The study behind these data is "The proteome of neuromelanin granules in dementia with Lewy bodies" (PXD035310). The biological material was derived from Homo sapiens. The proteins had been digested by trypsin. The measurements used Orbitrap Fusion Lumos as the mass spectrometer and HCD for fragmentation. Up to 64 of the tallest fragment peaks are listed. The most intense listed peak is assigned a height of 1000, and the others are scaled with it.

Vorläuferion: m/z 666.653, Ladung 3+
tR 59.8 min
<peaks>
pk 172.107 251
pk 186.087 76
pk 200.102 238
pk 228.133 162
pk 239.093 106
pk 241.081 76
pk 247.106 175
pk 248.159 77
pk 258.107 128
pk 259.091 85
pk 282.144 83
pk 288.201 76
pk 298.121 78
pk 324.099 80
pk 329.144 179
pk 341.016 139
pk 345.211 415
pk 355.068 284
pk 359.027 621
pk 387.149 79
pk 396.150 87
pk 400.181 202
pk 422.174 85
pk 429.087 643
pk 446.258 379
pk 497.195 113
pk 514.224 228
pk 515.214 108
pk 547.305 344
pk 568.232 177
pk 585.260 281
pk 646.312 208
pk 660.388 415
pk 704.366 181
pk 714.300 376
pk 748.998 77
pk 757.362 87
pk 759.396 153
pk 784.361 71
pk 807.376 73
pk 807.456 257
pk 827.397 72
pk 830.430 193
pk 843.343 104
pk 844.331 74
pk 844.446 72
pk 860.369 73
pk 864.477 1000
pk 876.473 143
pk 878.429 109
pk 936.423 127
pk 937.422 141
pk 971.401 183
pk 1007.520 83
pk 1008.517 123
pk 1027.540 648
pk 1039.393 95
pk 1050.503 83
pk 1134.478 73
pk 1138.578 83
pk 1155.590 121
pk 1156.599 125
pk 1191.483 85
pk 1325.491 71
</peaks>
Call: [Carbamidomethyl]-AAEAGGAEEQYGFLTTPTK - 70%
Annotated peaks:
y8	864.477
y9	1027.540
y3	345.211
y6	660.388
y4	446.258
b8	714.300
y5	547.305
b7	585.260
y7	807.456
a2	172.107
b2	200.102
b6	514.224
b4	400.181
b10	971.401
b3	329.144
internal-EQ	258.107
y10 isotope	1156.599
y10	1155.590
b9	843.343
b12	1191.483
internal-EE	259.091
y10-NH3	1138.578
internal-EEQ	387.149
y2	248.159
internal-EE-H2O	241.081
internal-AGG	186.087